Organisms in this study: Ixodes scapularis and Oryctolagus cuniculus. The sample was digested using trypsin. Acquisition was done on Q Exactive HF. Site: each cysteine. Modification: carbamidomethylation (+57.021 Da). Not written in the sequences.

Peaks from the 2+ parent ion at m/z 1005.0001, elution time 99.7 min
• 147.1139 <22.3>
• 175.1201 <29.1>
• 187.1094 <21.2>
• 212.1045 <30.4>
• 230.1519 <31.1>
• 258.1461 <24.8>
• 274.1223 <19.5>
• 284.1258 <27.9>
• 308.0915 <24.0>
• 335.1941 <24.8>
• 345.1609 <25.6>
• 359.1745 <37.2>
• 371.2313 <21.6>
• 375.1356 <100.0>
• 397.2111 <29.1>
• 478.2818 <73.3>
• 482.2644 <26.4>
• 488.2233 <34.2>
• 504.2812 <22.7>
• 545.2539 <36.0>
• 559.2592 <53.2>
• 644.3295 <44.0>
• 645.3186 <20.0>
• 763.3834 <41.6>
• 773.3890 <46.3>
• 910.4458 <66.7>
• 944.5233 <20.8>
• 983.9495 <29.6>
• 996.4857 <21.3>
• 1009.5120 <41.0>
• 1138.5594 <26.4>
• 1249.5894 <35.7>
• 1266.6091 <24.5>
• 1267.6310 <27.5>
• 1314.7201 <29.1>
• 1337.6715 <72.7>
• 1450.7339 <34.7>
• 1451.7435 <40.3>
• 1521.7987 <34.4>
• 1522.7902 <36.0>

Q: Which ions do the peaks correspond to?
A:
* 147.1139 = y1 +K
* 335.1941 = y3 +ST
* 482.2644 = y4 +F
* 773.3890 = y7 +GSF
* 910.4458 = y8 +H
* 1009.5120 = y9 +V
* 1138.5594 = y10 +E
* 1266.6091 = y11 +Q
* 1337.6715 = y12 +A
* 1450.7339 = y13 +L
* 1521.7987 = y14 +A
* 375.1356 = b3 +DVC
* 488.2233 = b4 +I
* 559.2592 = b5 +A
* 230.1519 = y2-18
* 1249.5894 = y11-17
* 187.1094 = a2
* 996.4857 = precursor-17^2+
* 274.1223 = int. CI
* 345.1609 = int. CIA
* 1451.7435 = y13 isotope
* 1522.7902 = y14 isotope

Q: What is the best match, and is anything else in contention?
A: DVCIALAQEVHGSFFSTK
Confidence in the match: 99%